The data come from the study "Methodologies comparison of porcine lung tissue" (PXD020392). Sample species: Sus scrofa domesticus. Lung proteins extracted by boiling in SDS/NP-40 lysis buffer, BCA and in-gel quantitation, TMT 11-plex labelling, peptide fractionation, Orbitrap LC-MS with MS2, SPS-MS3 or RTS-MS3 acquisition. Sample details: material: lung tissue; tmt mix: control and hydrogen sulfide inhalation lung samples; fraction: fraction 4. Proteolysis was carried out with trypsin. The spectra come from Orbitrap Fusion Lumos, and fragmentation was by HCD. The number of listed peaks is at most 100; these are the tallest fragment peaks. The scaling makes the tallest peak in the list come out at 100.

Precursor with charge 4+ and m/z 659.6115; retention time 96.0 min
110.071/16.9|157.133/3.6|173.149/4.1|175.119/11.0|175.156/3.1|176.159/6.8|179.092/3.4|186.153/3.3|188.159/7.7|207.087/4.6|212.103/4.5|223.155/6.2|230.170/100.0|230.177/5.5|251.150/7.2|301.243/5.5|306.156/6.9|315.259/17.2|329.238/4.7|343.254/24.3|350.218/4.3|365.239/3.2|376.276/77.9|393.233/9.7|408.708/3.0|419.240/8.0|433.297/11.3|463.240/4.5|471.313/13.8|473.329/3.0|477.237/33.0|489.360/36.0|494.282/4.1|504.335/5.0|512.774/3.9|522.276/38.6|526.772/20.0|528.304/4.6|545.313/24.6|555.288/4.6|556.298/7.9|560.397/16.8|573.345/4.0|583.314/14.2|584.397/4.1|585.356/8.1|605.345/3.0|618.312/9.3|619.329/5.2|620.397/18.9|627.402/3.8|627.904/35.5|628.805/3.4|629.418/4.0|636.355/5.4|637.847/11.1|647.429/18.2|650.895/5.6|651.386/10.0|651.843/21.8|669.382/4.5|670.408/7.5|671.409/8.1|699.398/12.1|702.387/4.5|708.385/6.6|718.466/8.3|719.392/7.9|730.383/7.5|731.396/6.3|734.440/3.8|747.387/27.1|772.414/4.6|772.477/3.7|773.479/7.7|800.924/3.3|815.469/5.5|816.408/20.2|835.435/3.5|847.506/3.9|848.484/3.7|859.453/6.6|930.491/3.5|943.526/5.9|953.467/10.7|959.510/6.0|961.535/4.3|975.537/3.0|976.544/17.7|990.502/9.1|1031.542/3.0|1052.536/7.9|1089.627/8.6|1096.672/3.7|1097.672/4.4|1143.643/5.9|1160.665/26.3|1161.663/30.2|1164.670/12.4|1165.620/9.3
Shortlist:
  [TMT6plex]-YEPQS[Dehydrated]HVLHIQGSTEASAIK[TMT6plex] [90%]
Mods: a TMT 6/10/11-plex tag on the N-terminus, dehydration on S5 and a TMT 6/10/11-plex tag on K20
Matched intensity: 50%
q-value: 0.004
Measured neutral mass: 2634.417 Da
Matched peaks:
immonium H 110.071
cleaved tag 230.170
int. S[Dehydrated]HV 306.156
int. HVL 350.218
a_1 365.239
y_1 376.276
b_1 393.233
int. S[Dehydrated]HVL 419.240
b_6^2 477.237
y_2 489.360
a_2 494.282
b_2 522.276
b_7^2 526.772
y_3 560.397
b_8^2 583.314
b_3 619.329
y_4-H2O 629.418
y_4 647.429
b_9^2 651.843
b_10^2 708.385
y_5 718.466
a_4 719.392
b_4 747.387
b_11^2 772.414
b_12^2 800.924
b_5 816.408
b_13-H2O^2 835.435
y_6 847.506
b_6 953.467
b_7 1052.536
b_8 1165.620